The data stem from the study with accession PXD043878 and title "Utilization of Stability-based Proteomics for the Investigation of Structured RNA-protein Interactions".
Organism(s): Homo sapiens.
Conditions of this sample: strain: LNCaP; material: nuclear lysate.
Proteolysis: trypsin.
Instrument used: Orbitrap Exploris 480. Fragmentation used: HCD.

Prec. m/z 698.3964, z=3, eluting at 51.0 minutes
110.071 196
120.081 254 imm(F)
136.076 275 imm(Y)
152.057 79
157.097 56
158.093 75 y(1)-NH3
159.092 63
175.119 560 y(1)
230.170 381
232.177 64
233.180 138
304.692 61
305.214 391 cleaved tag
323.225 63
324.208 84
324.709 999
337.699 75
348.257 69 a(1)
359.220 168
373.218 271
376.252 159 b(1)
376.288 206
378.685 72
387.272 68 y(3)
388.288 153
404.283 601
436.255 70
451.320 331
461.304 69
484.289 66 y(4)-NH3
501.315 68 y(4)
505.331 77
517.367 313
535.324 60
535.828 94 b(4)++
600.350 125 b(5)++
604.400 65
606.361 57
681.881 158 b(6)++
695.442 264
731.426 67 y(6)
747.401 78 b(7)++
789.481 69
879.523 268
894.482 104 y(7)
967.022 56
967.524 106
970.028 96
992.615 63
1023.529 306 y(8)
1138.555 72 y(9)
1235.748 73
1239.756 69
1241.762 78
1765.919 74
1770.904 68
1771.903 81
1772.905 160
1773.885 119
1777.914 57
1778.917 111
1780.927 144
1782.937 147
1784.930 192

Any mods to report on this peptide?
Yes: a TMTpro tag on the N-terminus and a TMTpro tag on K3.

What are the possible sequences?
(tmtpro)-AFK(tmtpro)DEYMVNLVR
How sure: confident

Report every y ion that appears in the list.
y1, y3, y4, y6, y7, y8 and y9.